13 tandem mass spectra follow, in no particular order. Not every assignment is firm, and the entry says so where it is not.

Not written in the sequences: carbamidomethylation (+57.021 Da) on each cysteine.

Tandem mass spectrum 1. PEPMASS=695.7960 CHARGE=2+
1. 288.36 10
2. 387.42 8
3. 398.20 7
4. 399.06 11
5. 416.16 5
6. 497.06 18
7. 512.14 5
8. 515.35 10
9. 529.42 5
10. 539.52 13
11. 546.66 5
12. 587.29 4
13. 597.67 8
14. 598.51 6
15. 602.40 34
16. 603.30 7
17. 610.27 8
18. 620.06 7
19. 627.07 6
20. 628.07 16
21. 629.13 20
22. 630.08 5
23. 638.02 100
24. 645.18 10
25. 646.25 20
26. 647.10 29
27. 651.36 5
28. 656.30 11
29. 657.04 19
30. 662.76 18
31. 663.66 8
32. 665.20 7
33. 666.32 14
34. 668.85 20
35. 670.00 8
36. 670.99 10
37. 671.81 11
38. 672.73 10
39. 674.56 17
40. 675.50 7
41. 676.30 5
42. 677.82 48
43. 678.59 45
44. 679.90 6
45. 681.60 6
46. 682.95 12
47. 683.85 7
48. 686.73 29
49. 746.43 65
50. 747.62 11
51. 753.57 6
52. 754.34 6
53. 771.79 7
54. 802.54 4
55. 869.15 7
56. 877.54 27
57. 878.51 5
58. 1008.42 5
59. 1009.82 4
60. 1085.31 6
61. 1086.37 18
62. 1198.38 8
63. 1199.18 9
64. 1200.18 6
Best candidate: QSS[+79.9663]MMGSSQVIR - tentative; alternatively QS[+79.9663]SMMGSSQVIR - tentative
The doubt is over which residue is modified.
Fragment matches (first sequence): y7 at 746.43, y5 at 602.40, precursor-H2O²⁺ at 686.73, precursor-H3PO4²⁺ at 647.10, y8 at 877.54, b4-NH3 at 497.06, b10-NH3 at 1086.37, b5-NH3 at 628.07, y10-H3PO4²⁺ at 539.52, y7+i at 747.62, y4 at 515.35, b5 at 645.18, y2 at 288.36, y3 at 387.42, b11-H2O at 1198.38, y5+i at 603.30, b5-H2O at 627.07, b10-H2O at 1085.31, b4-H3PO4 at 416.16, y9 at 1008.42, y8+i at 878.51

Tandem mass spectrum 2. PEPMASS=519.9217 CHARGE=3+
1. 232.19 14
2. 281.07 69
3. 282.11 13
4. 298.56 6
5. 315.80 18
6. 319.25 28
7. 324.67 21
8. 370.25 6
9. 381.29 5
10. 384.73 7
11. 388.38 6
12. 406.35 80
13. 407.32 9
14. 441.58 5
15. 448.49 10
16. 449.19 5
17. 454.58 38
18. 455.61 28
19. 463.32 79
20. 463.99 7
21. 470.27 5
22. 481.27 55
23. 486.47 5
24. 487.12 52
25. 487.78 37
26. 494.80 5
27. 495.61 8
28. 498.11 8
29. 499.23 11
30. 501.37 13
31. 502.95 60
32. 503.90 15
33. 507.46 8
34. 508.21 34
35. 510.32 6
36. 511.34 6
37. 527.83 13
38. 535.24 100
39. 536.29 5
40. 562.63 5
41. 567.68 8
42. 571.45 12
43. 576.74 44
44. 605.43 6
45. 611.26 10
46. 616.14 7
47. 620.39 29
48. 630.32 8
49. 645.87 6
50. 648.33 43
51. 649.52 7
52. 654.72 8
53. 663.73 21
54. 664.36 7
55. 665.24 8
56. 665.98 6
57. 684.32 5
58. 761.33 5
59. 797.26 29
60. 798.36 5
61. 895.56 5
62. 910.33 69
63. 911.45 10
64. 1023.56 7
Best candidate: KS[+79.9663]ESATLLIESSGR - tentative; alternatively KSES[+79.9663]ATLLIESSGR - tentative
The doubt is over which residue is modified.
Fragment matches (first sequence): y5 at 535.24, y4 at 406.35, b9-H3PO4²⁺ at 463.32, b8 at 910.33, precursor-H3PO4³⁺ at 487.12, b10²⁺ at 576.74, y6 at 648.33, b11²⁺ at 620.39, b7 at 797.26, y3 at 319.25, b12²⁺ at 663.73, y6²⁺ at 324.67, y2 at 232.19, b10-H3PO4²⁺ at 527.83, b11-H3PO4²⁺ at 571.45, b11-H2O²⁺ at 611.26, b8+i at 911.45, y4+i at 407.32, y6-H2O at 630.32, y11²⁺ or b10-H2O²⁺ at 567.68, b9 at 1023.56, y6+i at 649.52, y7²⁺ at 381.29, y5+i at 536.29, b7+i at 798.36, y7 at 761.33, b6 at 684.32

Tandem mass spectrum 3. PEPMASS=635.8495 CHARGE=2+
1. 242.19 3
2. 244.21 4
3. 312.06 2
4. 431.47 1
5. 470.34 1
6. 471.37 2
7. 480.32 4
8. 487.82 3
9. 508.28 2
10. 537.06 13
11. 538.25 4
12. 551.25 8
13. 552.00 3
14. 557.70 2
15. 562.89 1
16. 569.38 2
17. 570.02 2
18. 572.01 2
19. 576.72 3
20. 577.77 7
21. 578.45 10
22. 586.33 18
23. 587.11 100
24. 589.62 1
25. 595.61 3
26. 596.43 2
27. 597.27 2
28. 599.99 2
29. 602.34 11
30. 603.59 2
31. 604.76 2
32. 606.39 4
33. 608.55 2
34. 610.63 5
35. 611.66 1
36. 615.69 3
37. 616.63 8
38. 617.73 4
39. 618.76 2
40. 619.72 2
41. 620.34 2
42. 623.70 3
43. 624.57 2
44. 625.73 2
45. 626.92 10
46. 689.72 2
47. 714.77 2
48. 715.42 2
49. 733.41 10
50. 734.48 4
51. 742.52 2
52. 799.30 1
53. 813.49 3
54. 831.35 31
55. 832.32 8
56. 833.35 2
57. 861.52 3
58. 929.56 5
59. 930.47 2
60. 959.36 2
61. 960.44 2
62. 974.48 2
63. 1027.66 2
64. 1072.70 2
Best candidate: VVLKPVSHS[+79.9663]PK - fair; alternatively VVLKPVS[+79.9663]HSPK - speculative
The doubt is over which residue is modified.
Fragment matches (first sequence): precursor-H3PO4²⁺ at 587.11, y7 at 831.35, y10²⁺ at 586.33, y9²⁺ or y5-H3PO4 at 537.06, precursor-H2O²⁺ at 626.92, y7-H3PO4 at 733.41, y7+i at 832.32, b9-H3PO4 at 929.56, y2 at 244.21, y8²⁺ at 480.32, y7-H2O at 813.49, y9-H3PO4²⁺ at 487.82, y8-H3PO4 at 861.52, y8 at 959.36, y9 at 1072.70, b9-H3PO4+i at 930.47, y8+i at 960.44

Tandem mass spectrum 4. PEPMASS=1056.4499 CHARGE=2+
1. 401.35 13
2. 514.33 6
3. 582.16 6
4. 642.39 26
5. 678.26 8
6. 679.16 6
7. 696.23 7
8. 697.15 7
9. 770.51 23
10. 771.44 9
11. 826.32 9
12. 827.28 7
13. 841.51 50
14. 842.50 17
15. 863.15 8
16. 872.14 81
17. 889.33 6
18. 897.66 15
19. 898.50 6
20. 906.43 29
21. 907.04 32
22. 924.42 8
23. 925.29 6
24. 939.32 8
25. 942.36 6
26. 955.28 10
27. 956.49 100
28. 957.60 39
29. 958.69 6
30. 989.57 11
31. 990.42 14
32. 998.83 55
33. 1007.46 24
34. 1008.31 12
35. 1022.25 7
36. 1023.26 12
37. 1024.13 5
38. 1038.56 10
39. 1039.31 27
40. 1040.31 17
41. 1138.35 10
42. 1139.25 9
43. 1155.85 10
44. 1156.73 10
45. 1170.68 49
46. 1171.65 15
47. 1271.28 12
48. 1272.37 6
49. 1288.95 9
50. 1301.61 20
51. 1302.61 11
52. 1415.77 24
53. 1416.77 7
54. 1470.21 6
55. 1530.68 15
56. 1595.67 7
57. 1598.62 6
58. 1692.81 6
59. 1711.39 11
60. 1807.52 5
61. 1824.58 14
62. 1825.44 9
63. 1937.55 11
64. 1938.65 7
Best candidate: DSS[+79.9663]PDDNMDVDAQQLILR - firm
Calculated mass: 2110.8878 Da; Explained intensity: 74%; Order not shown by the fragments: P4-D5, D9-V10
Fragment matches: y8 at 956.49, y15²⁺ at 872.14, y17²⁺ at 998.83, y7 at 841.51, y10 at 1170.68, y8+i at 957.60, y16-H3PO4²⁺ at 906.43, b9-H2O at 1039.31, y5 at 642.39, precursor-H3PO4²⁺ at 1007.46, y12 at 1415.77, y6 at 770.51, y11 at 1301.61, y7+i at 842.50, y10+i at 1171.65, y13 at 1530.68, b16 at 1824.58, y3 at 401.35, b11 at 1271.28, b15 at 1711.39, b17 at 1937.55, y11+i at 1302.61, y9-NH3 at 1038.56, b10-H2O at 1138.35, y16²⁺ at 955.28, y6+i at 771.44, b16+i at 1825.44, y12+i at 1416.77, b17+i at 1938.65, b13 at 1470.21, y4 at 514.33, b5 at 582.16, b14 at 1598.62, b8 at 942.36, b11+i at 1272.37, b16-NH3 at 1807.52

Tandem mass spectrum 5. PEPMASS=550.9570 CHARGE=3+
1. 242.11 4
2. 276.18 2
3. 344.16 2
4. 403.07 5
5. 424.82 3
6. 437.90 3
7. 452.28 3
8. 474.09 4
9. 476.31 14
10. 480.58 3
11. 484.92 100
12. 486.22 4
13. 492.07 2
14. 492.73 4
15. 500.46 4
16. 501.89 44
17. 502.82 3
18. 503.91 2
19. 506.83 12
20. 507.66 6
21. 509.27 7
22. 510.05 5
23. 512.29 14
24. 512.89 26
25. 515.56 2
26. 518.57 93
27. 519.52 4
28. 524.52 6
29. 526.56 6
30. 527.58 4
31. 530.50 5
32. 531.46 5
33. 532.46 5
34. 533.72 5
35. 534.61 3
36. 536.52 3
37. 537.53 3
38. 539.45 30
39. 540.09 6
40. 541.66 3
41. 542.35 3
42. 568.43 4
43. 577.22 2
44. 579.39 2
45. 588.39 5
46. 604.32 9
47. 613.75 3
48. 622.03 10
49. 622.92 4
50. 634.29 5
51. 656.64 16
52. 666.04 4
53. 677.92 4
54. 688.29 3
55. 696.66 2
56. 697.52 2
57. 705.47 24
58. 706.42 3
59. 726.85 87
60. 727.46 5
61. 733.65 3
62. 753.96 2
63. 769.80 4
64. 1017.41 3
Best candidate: LKS[+79.9663]PKPSQTQSLTR - firm
Calculated mass: 1649.8502 Da; Explained intensity: 34%; Order not shown by the fragments: L1-K2, P4-K5, P6-T9, S11-L12, T13-R14
Fragment matches: precursor-H3PO4³⁺ at 518.57, b10-H3PO4²⁺ at 539.45, y6 or y12²⁺ at 705.47, y12-H3PO4²⁺ at 656.64, y4 at 476.31, y11²⁺ at 622.03, y5 at 604.32, y9²⁺ at 509.27, b10²⁺ at 588.39, b5 at 634.29, b2 at 242.11, b5-H3PO4 at 536.52, y9 at 1017.41, b8-H3PO4²⁺ at 424.82, y2 at 276.18

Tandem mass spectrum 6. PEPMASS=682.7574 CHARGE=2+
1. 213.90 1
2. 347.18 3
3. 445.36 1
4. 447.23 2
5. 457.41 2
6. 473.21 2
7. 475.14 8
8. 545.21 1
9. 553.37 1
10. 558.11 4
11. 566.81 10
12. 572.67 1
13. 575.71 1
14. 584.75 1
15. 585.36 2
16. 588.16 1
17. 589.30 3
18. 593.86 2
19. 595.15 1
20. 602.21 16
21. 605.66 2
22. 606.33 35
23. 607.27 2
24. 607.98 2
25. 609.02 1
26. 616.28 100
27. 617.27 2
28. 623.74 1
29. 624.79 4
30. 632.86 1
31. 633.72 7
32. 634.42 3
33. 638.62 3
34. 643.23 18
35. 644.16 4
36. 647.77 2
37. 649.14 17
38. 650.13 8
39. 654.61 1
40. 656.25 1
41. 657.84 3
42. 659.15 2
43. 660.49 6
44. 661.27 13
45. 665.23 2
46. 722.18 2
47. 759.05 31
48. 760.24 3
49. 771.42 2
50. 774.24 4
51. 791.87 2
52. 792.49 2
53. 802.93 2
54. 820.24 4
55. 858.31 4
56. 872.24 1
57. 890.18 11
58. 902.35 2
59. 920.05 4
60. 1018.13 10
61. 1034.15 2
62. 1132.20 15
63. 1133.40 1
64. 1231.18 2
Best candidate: FTS[+79.9663]EDVMQNVD - tentative; alternatively FT[+79.9663]SEDVMQNVD - tentative
The doubt is over which residue is modified.
Fragment matches (first sequence): y5 at 606.33, b6 at 759.05, b9 at 1132.20, b6-H3PO4 at 661.27, b7 at 890.18, b8 or y9-H3PO4 at 1018.13, y4 at 475.14, y7 at 820.24, y3 at 347.18, b6+i at 760.24, b4-H3PO4 at 447.23, b9-H3PO4 at 1034.15, b10 at 1231.18, y5+i at 607.27, b10-H3PO4 at 1133.40

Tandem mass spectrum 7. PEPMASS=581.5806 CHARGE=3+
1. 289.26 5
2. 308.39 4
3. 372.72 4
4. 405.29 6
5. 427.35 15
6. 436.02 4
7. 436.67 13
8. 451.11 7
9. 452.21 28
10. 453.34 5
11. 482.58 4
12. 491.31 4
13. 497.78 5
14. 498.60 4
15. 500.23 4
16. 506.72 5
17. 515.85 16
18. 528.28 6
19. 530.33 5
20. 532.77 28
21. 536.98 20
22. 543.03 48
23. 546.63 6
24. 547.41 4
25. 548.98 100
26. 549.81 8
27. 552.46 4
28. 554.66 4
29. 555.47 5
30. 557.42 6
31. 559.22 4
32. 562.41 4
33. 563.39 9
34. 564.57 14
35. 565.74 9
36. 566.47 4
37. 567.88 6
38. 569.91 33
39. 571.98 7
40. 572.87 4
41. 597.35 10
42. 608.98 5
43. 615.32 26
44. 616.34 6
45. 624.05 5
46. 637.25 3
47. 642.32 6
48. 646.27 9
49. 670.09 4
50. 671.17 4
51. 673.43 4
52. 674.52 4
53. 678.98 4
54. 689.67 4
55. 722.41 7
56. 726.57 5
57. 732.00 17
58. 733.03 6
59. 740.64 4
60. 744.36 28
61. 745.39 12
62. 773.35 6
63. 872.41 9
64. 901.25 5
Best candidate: S[+79.9663]IDSSTSLQEYYNR - fair; alternatively SIDS[+79.9663]STSLQEYYNR - speculative; alternatively SIDSS[+79.9663]TSLQEYYNR - speculative
The doubt is over which residue is modified.
Fragment matches (first sequence): precursor-H3PO4³⁺ at 548.98, y3 at 452.21, y5 at 744.36, y4 at 615.32, y8²⁺ at 536.98, y12²⁺ at 732.00, b10-H3PO4²⁺ at 515.85, b8-H2O²⁺ at 427.35, b10²⁺ at 564.57, y6²⁺ or b8²⁺ at 436.67, y5+i at 745.39, b11-H3PO4²⁺ or y4-H2O at 597.35, b11²⁺ at 646.27, y6 at 872.41, b8-H3PO4 at 773.35, y4+i at 616.34, y2 at 289.26, y3+i at 453.34

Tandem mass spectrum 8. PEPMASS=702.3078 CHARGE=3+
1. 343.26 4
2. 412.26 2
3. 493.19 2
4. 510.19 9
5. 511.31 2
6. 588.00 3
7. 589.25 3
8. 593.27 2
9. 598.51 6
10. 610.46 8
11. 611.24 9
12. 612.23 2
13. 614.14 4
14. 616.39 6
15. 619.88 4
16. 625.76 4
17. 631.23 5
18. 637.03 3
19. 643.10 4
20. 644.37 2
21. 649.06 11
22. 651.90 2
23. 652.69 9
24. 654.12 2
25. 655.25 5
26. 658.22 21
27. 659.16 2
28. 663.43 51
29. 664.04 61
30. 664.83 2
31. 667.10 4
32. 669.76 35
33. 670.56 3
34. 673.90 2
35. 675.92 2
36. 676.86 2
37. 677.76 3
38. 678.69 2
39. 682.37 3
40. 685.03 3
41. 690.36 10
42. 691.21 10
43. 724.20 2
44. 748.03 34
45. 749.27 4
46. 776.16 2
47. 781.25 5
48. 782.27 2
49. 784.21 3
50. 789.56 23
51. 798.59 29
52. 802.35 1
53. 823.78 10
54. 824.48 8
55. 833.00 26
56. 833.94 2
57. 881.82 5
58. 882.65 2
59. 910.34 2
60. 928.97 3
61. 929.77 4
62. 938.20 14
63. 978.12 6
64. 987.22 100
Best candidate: HQPLHSLS[+79.9663]SQEGLTS[+79.9663]PIN - tentative; alternatively HQPLHSLSS[+79.9663]QEGLTS[+79.9663]PIN - speculative; alternatively HQPLHS[+79.9663]LSSQEGLTS[+79.9663]PIN - speculative
The doubt is over which residue is modified.
Fragment matches (first sequence): b17²⁺ at 987.22, precursor-H3PO4³⁺ at 669.76, b13²⁺ at 748.03, b14²⁺ at 798.59, b15-H3PO4²⁺ at 833.00, b14-H2O²⁺ at 789.56, b17-H3PO4²⁺ at 938.20, y4 at 510.19, y5 at 611.24, b10²⁺ at 598.51, y7 at 781.25, y3 at 343.26, y6 at 724.20, y4-H3PO4 at 412.26, y7+i at 782.27, y5+i at 612.23, y4+i at 511.31

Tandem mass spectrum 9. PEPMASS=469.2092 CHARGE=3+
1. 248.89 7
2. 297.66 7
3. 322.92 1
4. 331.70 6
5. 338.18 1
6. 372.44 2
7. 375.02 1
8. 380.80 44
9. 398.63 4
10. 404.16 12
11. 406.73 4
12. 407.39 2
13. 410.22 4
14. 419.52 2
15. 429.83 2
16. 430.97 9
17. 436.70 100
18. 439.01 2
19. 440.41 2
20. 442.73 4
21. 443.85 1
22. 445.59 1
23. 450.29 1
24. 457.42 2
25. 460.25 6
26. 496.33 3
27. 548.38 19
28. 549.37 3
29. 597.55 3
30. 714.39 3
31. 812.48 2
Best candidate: no confident match

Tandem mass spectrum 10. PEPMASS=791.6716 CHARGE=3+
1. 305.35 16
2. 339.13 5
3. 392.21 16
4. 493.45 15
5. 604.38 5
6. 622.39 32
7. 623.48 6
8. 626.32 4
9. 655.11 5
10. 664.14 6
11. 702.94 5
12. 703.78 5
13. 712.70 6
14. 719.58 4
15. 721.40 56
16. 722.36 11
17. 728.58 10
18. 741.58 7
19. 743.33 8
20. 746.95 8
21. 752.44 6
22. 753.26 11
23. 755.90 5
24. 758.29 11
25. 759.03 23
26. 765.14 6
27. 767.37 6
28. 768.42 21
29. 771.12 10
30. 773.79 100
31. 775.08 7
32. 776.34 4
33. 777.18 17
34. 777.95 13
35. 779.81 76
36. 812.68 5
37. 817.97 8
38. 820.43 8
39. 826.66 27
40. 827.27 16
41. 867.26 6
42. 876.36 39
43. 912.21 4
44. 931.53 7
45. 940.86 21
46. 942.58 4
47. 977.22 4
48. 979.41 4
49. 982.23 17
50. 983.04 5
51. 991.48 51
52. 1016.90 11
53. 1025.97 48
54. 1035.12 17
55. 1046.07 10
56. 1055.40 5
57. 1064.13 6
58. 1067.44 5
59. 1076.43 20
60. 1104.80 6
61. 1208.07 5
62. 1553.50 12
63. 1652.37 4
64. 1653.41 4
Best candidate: VFTYDNTASET[+79.9663]DEVVETSTGK - tentative; alternatively VFTYDNTAS[+79.9663]ETDEVVETSTGK - speculative; alternatively VFTYDNT[+79.9663]ASETDEVVETSTGK - speculative
The doubt is over which residue is modified.
Fragment matches (first sequence): y7 at 721.40, b17²⁺ at 991.48, b18-H2O²⁺ at 1025.97, b15²⁺ at 876.36, y6 at 622.39, precursor-H3PO4³⁺ at 759.03, b16²⁺ at 940.86, y15-H3PO4²⁺ or b13-H2O²⁺ at 768.42, b19-H2O²⁺ at 1076.43, b18²⁺ at 1035.12, b13²⁺ at 777.18, y3 at 305.35, b14²⁺ or b15-H3PO4²⁺ at 827.27, y4 at 392.21, y5 at 493.45, b13 at 1553.50, y14-H2O²⁺ or y14-NH3²⁺ at 758.29, b13-H3PO4²⁺ at 728.58, y8 at 820.43, y9-H2O at 931.53, b12-H3PO4²⁺ at 664.14, y19²⁺ at 1064.13, y6-H2O at 604.38, b5 at 626.32, b17-H3PO4²⁺ at 942.58

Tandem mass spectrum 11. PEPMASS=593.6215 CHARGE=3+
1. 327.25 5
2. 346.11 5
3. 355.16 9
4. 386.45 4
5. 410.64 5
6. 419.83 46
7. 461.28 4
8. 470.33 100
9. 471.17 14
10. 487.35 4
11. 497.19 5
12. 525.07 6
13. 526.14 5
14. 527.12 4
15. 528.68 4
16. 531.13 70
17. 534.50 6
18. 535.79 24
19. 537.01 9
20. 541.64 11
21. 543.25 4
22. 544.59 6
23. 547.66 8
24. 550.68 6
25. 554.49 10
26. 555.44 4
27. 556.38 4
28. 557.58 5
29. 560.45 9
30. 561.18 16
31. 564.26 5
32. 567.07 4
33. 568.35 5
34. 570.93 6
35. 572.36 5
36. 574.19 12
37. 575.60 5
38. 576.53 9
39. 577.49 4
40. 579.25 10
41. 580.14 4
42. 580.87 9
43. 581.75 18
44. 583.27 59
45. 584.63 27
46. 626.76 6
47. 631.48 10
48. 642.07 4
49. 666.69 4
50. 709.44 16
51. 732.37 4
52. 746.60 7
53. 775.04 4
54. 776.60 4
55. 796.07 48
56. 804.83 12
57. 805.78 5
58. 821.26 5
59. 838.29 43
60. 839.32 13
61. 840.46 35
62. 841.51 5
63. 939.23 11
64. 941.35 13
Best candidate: VAPTQVLMTPS[+79.9663]SPQSR - tentative; alternatively VAPTQVLMTPSS[+79.9663]PQSR - tentative
The doubt is over which residue is modified.
Fragment matches (first sequence): y8²⁺ at 470.33, y10-H2O²⁺ at 583.27, y7²⁺ at 419.83, y7 at 838.29, y15²⁺ or b8 at 840.46, y9²⁺ at 535.79, b7 at 709.44, precursor-H3PO4³⁺ at 561.18, y7+i at 839.32, b9 at 941.35, y14²⁺ at 804.83, y5 at 574.19, y8 at 939.23, b11-H3PO4²⁺ at 554.49, b6-NH3 at 579.25, b5 at 497.19, b6-NH3+i at 580.14, y10-H3PO4²⁺ at 543.25

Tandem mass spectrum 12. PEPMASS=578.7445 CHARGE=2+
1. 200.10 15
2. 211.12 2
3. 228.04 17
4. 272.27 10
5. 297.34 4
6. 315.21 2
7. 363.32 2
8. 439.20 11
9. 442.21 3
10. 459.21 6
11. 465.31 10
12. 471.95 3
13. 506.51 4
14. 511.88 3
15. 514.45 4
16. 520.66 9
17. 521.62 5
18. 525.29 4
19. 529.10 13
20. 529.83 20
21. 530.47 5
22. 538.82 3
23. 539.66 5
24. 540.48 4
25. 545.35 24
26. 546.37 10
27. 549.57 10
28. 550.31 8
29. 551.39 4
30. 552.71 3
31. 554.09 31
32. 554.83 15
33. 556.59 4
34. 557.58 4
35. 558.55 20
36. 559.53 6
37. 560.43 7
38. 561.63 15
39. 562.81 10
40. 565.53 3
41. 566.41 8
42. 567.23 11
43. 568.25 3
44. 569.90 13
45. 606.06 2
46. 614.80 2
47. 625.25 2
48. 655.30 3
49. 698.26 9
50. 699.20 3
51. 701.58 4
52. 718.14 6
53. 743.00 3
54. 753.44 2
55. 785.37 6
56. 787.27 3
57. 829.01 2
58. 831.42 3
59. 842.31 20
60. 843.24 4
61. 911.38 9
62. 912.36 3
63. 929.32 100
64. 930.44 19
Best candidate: NISGSMQS[+79.9663]PR - firm
Calculated mass: 1155.4744 Da; Explained intensity: 52%; Order not shown by the fragments: N1-I2, P9-R10
Fragment matches: y8 at 929.32, y7 at 842.31, precursor-H3PO4²⁺ at 529.83, y8+i at 930.44, b2 at 228.04, a2 at 200.10, precursor-H2O²⁺ at 569.90, y4 at 567.23, y3 at 439.20, y8²⁺ at 465.31, y2 at 272.27, y8-H2O at 911.38, y5 at 698.26, b5 at 459.21, y6 at 785.37, y7+i at 843.24, y8-H3PO4 at 831.42, b8-H3PO4 at 787.27, b5-NH3 at 442.21, y5+i at 699.20, y4+i at 568.25, b3 at 315.21, b2-NH3 at 211.12

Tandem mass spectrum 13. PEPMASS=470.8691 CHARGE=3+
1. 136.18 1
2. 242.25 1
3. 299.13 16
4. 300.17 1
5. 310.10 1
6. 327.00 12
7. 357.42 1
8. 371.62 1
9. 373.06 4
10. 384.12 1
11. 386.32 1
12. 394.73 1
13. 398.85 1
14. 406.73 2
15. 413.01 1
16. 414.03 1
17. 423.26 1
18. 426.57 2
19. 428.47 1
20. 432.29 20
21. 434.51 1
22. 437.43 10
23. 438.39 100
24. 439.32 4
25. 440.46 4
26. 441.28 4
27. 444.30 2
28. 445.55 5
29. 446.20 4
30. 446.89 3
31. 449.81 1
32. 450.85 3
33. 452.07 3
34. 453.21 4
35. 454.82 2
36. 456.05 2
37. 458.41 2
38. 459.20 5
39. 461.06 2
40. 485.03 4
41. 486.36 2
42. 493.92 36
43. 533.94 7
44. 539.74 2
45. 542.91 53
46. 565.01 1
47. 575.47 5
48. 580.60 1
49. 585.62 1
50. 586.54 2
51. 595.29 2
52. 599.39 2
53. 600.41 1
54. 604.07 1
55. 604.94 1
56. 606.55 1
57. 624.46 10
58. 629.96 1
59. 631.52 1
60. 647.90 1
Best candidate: YYLKEDGAES[+79.9663]R - firm
Calculated mass: 1409.5864 Da; Explained intensity: 67%; Order not shown by the fragments: K4-R11
Fragment matches: precursor-H3PO4³⁺ at 438.39, y9²⁺ at 542.91, y9-H3PO4²⁺ at 493.92, a2 at 299.13, b2 at 327.00, y10²⁺ at 624.46, y8-H3PO4²⁺ at 437.43, y10-H3PO4²⁺ at 575.47, y3-H2O at 453.21, y8²⁺ at 486.36

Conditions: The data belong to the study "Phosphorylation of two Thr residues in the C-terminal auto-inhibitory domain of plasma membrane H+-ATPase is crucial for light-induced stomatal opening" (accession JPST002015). Derived from Arabidopsis thaliana. The proteins were cleaved with trypsin. Data were collected on LTQ Orbitrap. Fragment m/z values are accurate only to about 0.5.